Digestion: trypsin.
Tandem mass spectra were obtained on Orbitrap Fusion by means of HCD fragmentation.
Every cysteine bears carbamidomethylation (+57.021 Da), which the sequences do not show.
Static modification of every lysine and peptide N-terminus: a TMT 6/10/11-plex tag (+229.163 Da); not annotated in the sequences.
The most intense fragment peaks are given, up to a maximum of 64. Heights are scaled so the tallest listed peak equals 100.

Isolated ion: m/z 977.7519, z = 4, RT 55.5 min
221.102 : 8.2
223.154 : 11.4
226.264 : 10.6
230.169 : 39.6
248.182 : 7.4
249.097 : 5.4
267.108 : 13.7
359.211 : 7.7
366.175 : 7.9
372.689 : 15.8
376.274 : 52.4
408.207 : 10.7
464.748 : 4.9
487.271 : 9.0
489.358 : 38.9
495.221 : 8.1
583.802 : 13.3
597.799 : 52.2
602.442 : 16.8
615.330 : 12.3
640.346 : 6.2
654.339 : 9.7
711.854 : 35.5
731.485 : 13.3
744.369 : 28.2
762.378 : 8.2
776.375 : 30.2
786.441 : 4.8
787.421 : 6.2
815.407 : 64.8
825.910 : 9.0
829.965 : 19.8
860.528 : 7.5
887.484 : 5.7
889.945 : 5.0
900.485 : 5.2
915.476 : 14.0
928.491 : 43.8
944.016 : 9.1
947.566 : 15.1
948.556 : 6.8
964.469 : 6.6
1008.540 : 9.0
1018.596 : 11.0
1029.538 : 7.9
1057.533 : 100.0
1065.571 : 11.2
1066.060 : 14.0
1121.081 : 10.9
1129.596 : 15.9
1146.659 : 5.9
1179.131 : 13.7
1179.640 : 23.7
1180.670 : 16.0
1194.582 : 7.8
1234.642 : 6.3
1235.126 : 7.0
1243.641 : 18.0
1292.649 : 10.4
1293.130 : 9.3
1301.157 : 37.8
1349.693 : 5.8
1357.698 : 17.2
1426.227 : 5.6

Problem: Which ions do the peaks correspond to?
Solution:
- 376.274: y1 +K
- 489.358: y2 +L
- 602.442: y3 +I
- 731.485: y4 +E
- 860.528: y5 +E
- 947.566: y6 +S
- 1018.596: y7 +A
- 1146.659: y8 +Q
- 829.965: y12++
- 887.484: y13++ +D
- 944.016: y14++ +I
- 1008.540: y15++ +E
- 1065.571: y16++ +N
- 1129.596: y17++ +Q
- 1179.131: y18++ +V
- 1243.641: y19++ +E
- 1301.157: y20++ +D
- 1357.698: y21++ +I
- 1426.227: y22++ +H
- 359.211: b1 +E
- 487.271: b2 +Q
- 615.330: b3 +Q
- 744.369: b4 +E
- 815.407: b5 +A
- 928.491: b6 +I
- 1057.533: b7 +E
- 1194.582: b8 +H
- 597.799: b8++
- 654.339: b9++ +I
- 711.854: b10++ +D
- 776.375: b11++ +E
- 825.910: b12++ +V
- 889.945: b13++ +Q
- 1121.081: y17-NH3++
- 1234.642: y19-H2O++
- 1235.126: y19-NH3++
- 1292.649: y20-NH3++
- 1029.538: a7
- 249.097: internal EH-H2O
- 267.108: internal EH
- 366.175: internal HID
- 495.221: internal EHID
- 230.169: tag ion
- 1179.640: y18++ M+1

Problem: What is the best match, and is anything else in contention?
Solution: EQQEAIEHIDEVQNEIDRLNEQASEEILK
Reliability: very strong, 99%

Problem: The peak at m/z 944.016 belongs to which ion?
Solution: The peak at m/z 944.016 is the ion y14++, which here means the last 14 residues (IDRLNEQASEEILK), charge 2+.

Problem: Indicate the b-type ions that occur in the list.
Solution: b1, b2, b3, b4, b5, b6, b7, b8, b9, b10, b11, b12 and b13.

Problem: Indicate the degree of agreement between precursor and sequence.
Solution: Using the theoretical m/z of 977.7536, one obtains an error of -1.7 ppm.

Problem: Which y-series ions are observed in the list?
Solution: y1, y2, y3, y4, y5, y6, y7, y8, y12, y13, y14, y15, y16, y17, y18, y19, y20, y21 and y22.